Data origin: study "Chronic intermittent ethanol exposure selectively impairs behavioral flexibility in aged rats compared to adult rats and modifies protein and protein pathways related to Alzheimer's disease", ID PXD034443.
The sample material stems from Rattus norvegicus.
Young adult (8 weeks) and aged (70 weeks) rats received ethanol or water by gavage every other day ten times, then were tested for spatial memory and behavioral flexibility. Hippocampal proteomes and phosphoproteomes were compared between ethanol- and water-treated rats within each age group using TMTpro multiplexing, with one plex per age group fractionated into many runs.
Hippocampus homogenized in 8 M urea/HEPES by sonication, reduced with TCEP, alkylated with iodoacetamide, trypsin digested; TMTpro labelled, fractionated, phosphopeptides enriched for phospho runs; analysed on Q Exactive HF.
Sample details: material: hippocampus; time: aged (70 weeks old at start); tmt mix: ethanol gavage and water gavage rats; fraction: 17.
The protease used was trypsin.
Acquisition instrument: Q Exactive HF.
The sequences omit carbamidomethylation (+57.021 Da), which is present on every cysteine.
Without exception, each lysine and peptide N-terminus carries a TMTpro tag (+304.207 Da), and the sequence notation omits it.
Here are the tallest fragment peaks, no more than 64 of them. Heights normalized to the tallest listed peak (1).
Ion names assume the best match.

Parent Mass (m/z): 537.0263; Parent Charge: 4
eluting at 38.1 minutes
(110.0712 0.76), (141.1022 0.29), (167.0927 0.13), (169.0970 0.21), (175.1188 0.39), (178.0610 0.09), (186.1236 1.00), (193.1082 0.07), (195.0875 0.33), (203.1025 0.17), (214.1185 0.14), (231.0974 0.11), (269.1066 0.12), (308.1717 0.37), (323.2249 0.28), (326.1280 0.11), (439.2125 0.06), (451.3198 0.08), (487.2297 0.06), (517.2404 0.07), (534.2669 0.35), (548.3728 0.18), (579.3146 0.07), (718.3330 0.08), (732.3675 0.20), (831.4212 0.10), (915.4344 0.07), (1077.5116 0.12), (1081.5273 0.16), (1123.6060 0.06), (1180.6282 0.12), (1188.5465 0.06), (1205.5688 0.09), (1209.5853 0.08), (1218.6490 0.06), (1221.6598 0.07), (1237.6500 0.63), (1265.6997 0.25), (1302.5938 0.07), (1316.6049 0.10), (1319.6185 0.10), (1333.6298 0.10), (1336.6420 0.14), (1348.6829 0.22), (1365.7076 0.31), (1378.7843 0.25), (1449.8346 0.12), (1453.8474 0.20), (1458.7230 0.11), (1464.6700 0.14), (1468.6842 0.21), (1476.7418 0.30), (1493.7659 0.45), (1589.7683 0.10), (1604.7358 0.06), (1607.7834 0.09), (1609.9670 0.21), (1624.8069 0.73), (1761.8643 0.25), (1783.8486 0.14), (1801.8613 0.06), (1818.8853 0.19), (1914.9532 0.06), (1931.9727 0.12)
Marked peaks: 110.0712 = immonium H, 175.1188 = y1+, 517.2404 = y4-NH3+, 534.2669 = y4+, 732.3675 = y6+, 915.4344 = y9-H2O+, 1302.5938 = y12-H2O+, 1493.7659 = b12-NH3+
Peptide candidates:
1) NVLGHMQQGGSPTPFDR (0.60)
Measured neutral mass: 2144.076 Da